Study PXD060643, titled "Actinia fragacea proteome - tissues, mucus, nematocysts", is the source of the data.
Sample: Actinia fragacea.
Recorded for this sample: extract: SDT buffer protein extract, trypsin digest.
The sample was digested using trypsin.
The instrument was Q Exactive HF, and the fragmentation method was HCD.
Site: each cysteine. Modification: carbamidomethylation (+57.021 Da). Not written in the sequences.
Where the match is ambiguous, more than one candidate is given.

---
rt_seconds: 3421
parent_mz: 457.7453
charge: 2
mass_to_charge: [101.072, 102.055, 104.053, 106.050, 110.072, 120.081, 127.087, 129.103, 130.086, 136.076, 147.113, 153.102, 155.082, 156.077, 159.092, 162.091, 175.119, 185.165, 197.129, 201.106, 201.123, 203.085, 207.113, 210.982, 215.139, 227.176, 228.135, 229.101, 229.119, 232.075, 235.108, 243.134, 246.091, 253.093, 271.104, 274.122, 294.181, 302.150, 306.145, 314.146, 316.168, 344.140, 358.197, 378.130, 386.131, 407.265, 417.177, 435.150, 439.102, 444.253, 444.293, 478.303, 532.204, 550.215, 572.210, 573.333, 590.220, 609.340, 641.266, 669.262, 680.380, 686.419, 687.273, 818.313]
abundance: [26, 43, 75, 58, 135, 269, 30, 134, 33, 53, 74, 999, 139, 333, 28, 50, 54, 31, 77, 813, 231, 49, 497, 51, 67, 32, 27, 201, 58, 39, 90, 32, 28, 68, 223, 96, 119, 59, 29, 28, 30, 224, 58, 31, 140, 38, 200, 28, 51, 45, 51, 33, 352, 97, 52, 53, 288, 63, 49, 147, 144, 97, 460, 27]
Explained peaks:
147.11: y1
294.18: y2
407.27: y3
478.30: y4
609.34: y5
680.38: y6
235.11: b2
306.15: b3
129.10: y1-H2O
130.09: y1-NH3
207.11: a2
104.05: immonium M
120.08: immonium F
Best hit: SFAMALFK
Reliability: near certain, 99%
Calculated monoisotopic mass: 913.4732 Da; Error: +3.2 ppm; Matched intensity: 19%